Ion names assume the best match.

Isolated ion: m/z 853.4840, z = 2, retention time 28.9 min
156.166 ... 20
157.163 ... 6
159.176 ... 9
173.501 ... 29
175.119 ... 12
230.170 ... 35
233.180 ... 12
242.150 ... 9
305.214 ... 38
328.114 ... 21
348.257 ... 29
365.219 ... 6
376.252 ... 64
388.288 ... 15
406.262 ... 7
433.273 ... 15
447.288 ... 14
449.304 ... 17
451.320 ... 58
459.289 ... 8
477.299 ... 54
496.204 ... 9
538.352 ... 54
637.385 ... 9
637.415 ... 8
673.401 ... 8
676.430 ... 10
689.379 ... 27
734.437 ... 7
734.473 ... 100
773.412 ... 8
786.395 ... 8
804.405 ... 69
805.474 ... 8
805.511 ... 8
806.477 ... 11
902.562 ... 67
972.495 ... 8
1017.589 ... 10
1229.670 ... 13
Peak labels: y1 = 451.32, y2 = 538.35, y3 = 637.42, y4 = 734.47, y5 = 805.51, y6 = 902.56, y7 = 1017.59, y9 = 1229.67, b1 = 376.25, b2 = 477.30, b4 = 689.38, b5 = 804.41, b7 = 972.50, b2-H2O = 459.29, b5-H2O = 786.40, a1 = 348.26, a2 = 449.30, int. PDD = 328.11, int. PAPV = 365.22, int. PDDPA = 496.20, whole tag = 305.21
Call: [+304.2071]-ATPDDPAPVSK[+304.2071] (prob. 0.99)
Modifications: a TMTpro tag on the N-terminus and a TMTpro tag on K11
Calculated monoisotopic mass: 1704.9543 Da
Precursor mass error: -0.5 ppm
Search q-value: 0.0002

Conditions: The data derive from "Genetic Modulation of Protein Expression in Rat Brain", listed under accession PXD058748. Biological source: Rattus norvegicus. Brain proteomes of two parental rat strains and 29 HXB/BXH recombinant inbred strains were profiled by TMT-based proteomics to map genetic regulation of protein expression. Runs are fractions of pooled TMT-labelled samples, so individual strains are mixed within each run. Conditions of this sample: material: whole brain. Proteins were cut into peptides with trypsin. For these measurements the instrument was Orbitrap Fusion and fragmentation was done by HCD.